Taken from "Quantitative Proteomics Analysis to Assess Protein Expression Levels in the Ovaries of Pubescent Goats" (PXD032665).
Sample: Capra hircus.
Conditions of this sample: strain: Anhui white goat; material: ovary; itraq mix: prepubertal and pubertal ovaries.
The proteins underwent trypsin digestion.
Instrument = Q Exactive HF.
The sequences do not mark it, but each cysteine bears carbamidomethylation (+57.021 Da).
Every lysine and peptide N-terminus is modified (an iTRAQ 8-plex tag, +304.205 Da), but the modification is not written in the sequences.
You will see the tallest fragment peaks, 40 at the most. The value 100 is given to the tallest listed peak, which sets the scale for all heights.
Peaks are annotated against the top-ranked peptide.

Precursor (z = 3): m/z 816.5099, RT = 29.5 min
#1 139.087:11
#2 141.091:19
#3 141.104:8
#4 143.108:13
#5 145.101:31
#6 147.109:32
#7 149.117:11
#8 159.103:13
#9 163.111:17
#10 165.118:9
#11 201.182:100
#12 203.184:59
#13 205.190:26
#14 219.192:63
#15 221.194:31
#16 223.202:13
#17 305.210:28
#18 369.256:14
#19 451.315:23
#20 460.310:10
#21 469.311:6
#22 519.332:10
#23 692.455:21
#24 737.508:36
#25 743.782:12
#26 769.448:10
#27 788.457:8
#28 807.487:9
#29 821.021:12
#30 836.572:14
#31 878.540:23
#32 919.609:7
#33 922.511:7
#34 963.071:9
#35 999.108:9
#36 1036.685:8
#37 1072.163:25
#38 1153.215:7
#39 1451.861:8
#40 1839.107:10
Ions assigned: 305.210 = intact tag, 369.256 = b1^2, 451.315 = y1, 460.310 = b3-H2O^2, 469.311 = b3^2, 692.455 = y3, 737.508 = b1, 807.487 = y4, 821.021 = b7^2, 836.572 = b2, 878.540 = b8^2, 919.609 = b3-H2O, 922.511 = y5, 999.108 = b10^2, 1036.685 = b4
Peptide candidates:
* KVTVGKDDIQK (0.99)
Modifications: only the fixed ones; Elemental formula: C81[13C]28H191N27[15N]4O30; Calculated monoisotopic mass: 2446.5194 Da; Intensity explained: 29%; Bond coverage: 8 of 10; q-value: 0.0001; Order taken from the database: G5-K6, I9-Q10